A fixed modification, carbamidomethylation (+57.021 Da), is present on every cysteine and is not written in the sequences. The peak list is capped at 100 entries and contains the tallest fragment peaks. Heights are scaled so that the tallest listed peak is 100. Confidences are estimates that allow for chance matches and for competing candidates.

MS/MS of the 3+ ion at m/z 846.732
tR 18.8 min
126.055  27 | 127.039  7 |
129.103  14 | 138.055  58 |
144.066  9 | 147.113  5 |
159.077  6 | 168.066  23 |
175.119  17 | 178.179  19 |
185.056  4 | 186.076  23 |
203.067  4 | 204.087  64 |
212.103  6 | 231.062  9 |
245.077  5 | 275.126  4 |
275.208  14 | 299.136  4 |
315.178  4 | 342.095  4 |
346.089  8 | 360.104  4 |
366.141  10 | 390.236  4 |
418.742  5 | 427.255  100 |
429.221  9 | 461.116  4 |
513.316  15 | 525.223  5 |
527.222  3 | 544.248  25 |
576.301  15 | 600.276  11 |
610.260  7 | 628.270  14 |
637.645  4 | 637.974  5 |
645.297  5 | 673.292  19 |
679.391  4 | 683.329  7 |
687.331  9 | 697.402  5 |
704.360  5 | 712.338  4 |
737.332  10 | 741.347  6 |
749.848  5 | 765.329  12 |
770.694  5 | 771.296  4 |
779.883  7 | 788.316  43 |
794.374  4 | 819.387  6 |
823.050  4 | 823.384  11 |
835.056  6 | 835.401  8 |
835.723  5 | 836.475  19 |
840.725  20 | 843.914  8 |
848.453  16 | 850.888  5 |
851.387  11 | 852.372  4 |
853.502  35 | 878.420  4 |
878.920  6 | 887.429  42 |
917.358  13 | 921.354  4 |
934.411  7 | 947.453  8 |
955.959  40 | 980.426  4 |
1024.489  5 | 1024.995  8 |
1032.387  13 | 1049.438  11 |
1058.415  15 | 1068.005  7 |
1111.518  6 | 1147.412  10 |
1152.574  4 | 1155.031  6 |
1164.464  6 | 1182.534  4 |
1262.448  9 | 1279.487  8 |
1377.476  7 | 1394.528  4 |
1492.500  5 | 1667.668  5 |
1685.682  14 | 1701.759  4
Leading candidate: ASASSSHHSQSSSQNSDPSRPLQR
Conf.: 0.99
Modifications: none
Theoretical neutral mass: 2537.1603 Da
Intensity explained: 44%
Backbone bonds with an ion: 13 of 23
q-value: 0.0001
Labelled peaks:
159.077	b2
175.119	y1
185.056	internal SD-H2O
203.067	internal SD
212.103	b3-H2O
275.126	internal HH
299.136	b4-H2O
418.742	y7-NH3 2+
427.255	y7 2+
513.316	y4
525.223	b11-H2O 2+
576.301	y10-H2O 2+
600.276	a7
610.260	b7-H2O
628.270	b7
679.391	internal PSRPLQ
737.332	a8
765.329	b8
779.883	y14 2+
823.050	y23 3+
835.401	y15-NH3 2+
836.475	y7-NH3
840.725	parent-H2O 3+
843.914	y15 2+
853.502	y7
878.420	y16-H2O 2+
878.920	y16-NH3 2+
887.429	y16 2+
947.453	y17-NH3 2+
955.959	y17 2+
980.426	b10
1024.489	y18 2+
1024.995	y18 2+ 13C
1049.438	b11-H2O
1068.005	y19 2+
1111.518	y20 2+
1152.574	y10-NH3
1155.031	y21 2+
1182.534	b23 2+
1667.668	b17-H2O
1685.682	b17

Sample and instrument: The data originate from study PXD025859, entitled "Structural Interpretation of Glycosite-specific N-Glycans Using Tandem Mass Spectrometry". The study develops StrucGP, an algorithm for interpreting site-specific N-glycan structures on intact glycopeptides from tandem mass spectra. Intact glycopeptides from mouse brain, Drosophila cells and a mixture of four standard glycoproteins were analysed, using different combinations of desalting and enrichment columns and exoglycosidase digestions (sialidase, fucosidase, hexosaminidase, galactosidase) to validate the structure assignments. Recorded for this sample: organism: Mus musculus; material: brain; treatment: untreated; extract: MAX glycopeptide enrichment. The enzyme used for digestion was trypsin. The instrument was Orbitrap Fusion Lumos, and the fragmentation method was HCD.